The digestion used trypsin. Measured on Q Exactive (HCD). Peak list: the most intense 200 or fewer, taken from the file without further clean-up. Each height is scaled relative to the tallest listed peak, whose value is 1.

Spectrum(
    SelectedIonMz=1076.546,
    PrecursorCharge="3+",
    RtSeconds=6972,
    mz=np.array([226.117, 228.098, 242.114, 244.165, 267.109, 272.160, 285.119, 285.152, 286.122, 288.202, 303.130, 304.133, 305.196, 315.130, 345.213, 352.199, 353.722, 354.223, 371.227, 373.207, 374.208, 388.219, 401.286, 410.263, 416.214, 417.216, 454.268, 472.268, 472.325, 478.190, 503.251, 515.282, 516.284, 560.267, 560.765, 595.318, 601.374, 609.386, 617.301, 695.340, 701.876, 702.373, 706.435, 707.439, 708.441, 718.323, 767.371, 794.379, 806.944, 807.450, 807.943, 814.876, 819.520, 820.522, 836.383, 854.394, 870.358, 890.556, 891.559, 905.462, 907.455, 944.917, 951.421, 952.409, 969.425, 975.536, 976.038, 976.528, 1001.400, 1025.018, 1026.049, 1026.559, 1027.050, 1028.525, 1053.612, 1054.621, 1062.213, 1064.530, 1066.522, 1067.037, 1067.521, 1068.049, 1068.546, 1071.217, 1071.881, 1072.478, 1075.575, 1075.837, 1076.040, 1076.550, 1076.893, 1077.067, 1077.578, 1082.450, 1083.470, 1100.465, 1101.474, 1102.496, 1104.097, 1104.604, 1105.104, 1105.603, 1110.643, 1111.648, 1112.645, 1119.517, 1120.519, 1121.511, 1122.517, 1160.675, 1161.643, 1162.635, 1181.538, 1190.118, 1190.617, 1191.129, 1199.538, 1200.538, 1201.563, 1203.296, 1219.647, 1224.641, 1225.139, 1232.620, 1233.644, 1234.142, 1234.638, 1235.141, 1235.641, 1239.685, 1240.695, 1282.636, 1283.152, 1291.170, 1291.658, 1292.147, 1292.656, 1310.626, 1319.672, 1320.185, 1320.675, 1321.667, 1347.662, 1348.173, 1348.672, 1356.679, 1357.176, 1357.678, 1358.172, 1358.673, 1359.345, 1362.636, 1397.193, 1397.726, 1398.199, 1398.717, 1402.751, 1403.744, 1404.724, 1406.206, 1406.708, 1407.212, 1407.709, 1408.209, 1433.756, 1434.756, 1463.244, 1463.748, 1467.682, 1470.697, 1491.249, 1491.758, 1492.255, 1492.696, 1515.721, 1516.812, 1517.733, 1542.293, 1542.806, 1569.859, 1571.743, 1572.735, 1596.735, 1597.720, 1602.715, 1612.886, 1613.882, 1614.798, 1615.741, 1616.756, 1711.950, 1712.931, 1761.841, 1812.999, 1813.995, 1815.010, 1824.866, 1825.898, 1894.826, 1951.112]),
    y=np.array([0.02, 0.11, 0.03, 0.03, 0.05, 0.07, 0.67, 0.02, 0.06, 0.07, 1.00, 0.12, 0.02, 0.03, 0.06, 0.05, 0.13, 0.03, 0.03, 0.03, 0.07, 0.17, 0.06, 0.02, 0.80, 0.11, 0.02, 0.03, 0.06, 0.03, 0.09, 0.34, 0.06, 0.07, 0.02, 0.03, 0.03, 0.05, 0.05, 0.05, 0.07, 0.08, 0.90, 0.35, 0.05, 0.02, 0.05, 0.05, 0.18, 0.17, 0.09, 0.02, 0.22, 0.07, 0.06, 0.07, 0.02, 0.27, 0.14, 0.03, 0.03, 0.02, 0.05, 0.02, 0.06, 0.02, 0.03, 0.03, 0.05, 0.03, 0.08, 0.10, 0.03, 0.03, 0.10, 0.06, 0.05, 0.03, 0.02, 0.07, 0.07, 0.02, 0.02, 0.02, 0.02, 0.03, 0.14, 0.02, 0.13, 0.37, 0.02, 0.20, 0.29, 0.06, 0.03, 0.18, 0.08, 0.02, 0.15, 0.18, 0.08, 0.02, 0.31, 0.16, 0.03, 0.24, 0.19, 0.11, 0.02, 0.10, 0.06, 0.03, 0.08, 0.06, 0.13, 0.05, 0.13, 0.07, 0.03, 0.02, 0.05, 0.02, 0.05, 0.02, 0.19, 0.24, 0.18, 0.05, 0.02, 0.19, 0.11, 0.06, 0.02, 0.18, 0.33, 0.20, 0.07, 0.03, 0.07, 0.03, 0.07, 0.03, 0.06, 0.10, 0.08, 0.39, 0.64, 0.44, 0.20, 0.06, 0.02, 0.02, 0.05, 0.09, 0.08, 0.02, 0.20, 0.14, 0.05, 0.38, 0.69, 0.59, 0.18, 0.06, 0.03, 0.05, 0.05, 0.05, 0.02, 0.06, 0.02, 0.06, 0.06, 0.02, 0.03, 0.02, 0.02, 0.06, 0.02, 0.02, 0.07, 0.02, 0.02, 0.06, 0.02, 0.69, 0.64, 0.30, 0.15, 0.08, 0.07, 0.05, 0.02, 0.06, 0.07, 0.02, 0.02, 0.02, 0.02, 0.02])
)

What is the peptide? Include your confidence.
1. [Carbamyl]-TTGVVFDSGDGVSHNVPIYEGYALPHAILR | 90%

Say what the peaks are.
288.202 y(2), 401.286 y(3), 472.325 y(4), 609.386 y(5), 305.196 y(5)^2+, 706.435 y(6), 353.722 y(6)^2+, 819.520 y(7), 410.263 y(7)^2+, 890.556 y(8), 1053.612 y(9), 1110.643 y(10), 1239.685 y(11), 1402.751 y(12), 701.876 y(12)^2+, 1612.886 y(14), 806.944 y(14)^2+, 1711.950 y(15), 1463.244 y(27)^2+, 1491.758 y(28)^2+, 1542.293 y(29)^2+, 1028.525 y(29)^3+, 303.130 b(3), 1615.741 b(16), 1470.697 b(28)^2+, 228.098 b(2)-H2O, 285.119 b(3)-H2O, 1597.720 b(16)-H2O, 374.208 PIY internal, 503.251 PIYE internal, 560.267 PIYEG internal, 286.122 b(3)-H2O isotope, 304.133 b(3) isotope, 354.223 y(6)^2+ isotope, 702.373 y(12)^2+ isotope, 707.439 y(6) isotope, 708.441 y(6) 2nd isotope, 807.450 y(14)^2+ isotope, 820.522 y(7) isotope, 891.559 y(8) isotope, 1054.621 y(9) isotope, 1111.648 y(10) isotope, 1112.645 y(10) 2nd isotope, 1240.695 y(11) isotope, 1403.744 y(12) isotope, 1463.748 y(27)^2+ isotope, 1492.255 y(28)^2+ isotope, 1542.806 y(29)^2+ isotope, 1613.882 y(14) isotope, 1616.756 b(16) isotope